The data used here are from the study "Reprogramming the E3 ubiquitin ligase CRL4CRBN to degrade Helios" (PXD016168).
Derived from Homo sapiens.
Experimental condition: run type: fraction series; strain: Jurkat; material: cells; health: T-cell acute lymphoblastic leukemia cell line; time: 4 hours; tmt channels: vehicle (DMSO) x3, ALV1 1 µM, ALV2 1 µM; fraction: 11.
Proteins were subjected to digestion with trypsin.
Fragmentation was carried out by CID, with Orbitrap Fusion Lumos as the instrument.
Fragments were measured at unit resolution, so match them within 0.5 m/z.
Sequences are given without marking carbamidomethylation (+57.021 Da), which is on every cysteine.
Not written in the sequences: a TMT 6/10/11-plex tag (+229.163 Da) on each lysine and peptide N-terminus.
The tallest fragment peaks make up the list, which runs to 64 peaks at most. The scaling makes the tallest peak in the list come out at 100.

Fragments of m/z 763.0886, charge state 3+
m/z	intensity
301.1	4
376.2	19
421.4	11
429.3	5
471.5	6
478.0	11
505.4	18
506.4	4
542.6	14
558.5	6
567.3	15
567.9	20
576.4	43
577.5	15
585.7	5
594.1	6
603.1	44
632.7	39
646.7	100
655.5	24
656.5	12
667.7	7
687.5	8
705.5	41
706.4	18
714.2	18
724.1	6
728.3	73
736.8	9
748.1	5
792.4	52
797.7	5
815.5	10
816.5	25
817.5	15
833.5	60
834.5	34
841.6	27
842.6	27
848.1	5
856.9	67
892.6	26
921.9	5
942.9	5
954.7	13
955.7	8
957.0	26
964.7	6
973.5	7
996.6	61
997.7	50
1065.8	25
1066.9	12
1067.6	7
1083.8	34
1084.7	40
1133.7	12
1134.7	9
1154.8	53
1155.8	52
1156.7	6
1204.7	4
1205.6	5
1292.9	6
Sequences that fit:
- LQALWLEAHYQEAEK	0.99
Precursor mass error: +1.1 ppm; Share of listed intensity explained: 75%; Backbone bonds with an ion: 12 of 14; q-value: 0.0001; Protein: Homeobox protein SIX6 (SIX6, O95475); Position in protein: 87-101; Residues whose order the peaks leave open: L1-Q2, A3-L4
Peak identities:
- y1, 376.2
- y2, 505.4
- y3, 576.4
- y4, 705.5
- y5, 833.5
- y6, 996.6
- y7, 1133.7
- y7^2, 567.3
- y8, 1204.7
- y8^2, 603.1
- y9^2, 667.7
- y10^2, 724.1
- b2, 471.5
- b4, 655.5
- b5, 841.6
- b5^2, 421.4
- b6, 954.7
- b6^2, 478.0
- b7, 1083.8
- b7^2, 542.6
- b8, 1154.8
- b9^2, 646.7
- b10^2, 728.3
- b11^2, 792.4
- b12^2, 856.9
- b14^2, 957.0
- y4-H2O, 687.5
- y5-H2O, 815.5
- y5-NH3, 816.5
- y2 iso1, 506.4
- y3 iso1, 577.5
- b4 iso1, 656.5
- y4 iso1, 706.4
- y5-NH3 iso1, 817.5
- y5 iso1, 834.5
- b6 iso1, 955.7
- y6 iso1, 997.7
- y7 iso1, 1134.7